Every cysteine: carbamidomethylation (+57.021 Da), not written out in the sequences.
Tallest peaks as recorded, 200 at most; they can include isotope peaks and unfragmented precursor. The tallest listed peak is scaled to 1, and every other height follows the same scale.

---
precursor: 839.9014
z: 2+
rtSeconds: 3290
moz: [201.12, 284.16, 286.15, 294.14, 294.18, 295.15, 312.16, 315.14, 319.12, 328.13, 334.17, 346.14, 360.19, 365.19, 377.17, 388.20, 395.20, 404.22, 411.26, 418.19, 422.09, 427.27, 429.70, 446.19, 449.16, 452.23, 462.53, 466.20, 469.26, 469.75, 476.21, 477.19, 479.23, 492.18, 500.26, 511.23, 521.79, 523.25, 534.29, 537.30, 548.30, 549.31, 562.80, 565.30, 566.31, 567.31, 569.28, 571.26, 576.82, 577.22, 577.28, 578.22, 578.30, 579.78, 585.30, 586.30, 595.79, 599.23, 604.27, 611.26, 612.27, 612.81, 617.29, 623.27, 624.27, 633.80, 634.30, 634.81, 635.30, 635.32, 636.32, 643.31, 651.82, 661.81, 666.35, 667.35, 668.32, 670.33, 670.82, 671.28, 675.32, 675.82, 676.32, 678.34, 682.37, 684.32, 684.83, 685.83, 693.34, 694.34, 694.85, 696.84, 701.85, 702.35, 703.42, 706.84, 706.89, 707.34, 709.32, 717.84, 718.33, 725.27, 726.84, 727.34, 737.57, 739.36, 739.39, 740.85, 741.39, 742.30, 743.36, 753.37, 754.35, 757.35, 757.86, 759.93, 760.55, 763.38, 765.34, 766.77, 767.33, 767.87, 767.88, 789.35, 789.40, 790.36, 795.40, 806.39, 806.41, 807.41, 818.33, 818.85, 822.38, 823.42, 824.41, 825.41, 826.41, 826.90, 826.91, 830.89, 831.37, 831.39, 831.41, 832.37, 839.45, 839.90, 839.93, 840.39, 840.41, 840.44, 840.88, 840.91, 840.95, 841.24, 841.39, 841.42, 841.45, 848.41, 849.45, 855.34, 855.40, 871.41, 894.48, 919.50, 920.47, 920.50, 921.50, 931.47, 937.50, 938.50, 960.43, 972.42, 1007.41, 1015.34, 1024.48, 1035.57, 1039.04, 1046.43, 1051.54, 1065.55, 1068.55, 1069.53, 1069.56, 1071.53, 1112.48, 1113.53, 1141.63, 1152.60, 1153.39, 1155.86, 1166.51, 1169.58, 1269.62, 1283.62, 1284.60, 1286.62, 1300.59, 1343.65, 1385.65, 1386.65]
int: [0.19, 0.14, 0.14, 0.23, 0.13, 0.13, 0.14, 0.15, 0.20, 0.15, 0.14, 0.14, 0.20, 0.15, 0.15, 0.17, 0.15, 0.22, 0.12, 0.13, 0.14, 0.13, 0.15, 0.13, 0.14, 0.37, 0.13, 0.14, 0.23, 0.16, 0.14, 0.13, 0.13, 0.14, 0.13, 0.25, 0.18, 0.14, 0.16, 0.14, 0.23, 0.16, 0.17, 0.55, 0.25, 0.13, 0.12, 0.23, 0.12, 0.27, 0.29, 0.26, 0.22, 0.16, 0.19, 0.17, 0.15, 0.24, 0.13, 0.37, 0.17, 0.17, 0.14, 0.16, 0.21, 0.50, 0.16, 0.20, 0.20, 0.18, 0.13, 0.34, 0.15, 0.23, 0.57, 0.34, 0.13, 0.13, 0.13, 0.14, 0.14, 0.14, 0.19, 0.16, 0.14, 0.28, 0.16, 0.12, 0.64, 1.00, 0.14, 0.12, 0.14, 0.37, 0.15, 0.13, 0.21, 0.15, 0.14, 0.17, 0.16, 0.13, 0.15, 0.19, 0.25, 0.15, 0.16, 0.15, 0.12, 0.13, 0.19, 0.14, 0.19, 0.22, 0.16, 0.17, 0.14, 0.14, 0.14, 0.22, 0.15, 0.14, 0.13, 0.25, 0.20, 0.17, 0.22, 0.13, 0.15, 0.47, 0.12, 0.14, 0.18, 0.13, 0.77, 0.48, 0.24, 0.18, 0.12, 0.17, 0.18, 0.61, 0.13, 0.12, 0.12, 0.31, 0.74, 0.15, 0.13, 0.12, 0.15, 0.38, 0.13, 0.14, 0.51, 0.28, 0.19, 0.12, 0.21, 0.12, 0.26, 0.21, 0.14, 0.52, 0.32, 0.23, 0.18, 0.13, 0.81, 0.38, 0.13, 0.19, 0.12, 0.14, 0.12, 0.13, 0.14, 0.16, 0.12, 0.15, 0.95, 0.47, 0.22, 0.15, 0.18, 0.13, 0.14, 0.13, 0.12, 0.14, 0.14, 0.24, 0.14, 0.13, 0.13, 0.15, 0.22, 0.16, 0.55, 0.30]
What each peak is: 294.14 y2+ | 365.19 b3+ | 377.17 y3-H2O+ | 395.20 y3+ | 446.19 int(TDTQ) | 449.16 int(MTDT) | 452.23 b4+ | 469.26 b9++ | 565.30 b5+ | 566.31 b5+ 13C | 567.31 b5+ 13C2 | 585.30 b11++ | 611.26 y5+ | 612.27 y5+ 13C | 633.80 b12-H2O++ | 634.30 b12-H2O++ 13C | 634.81 b12-H2O++ 13C2 | 666.35 b6+ | 684.32 b13-H2O++ | 684.83 b13-H2O++ 13C | 693.34 b13++ | 717.84 y13-NH3++ | 725.27 y6-NH3+ | 742.30 y6+ | 757.35 b14++ | 806.41 b8-H2O+ | 807.41 b8-NH3+ | 824.41 b8+ | 825.41 b8+ 13C | 826.41 b8+ 13C2 | 830.89 precursor-H2O++ | 831.39 precursor-NH3++ | 839.90 precursor++ | 840.39 precursor++ 13C | 855.40 y7+ | 919.50 b9-H2O+ | 920.47 b9-NH3+ | 920.50 b9-H2O+ 13C | 921.50 b9-H2O+ 13C2 | 937.50 b9+ | 938.50 b9+ 13C | 1068.55 b10+ | 1069.56 b10+ 13C | 1169.58 b11+ | 1284.60 b12+ | 1385.65 b13+ | 1386.65 b13+ 13C
Sequence: NLHSITGTLMTDTQF - firm
Monoisotopic mass: 1677.8032 Da; Error: -8.9 ppm; Explained intensity: 35%; Bonds covered: 11 of 14; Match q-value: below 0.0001; Residues the ladder does not order: N1-H3, G7-T8

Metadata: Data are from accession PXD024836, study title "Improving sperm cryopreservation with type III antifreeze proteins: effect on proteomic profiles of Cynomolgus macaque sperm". Recorded for this sample: organism: Macaca fascicularis; material: sperm. The protease here was trypsin. Instrument = timsTOF Pro.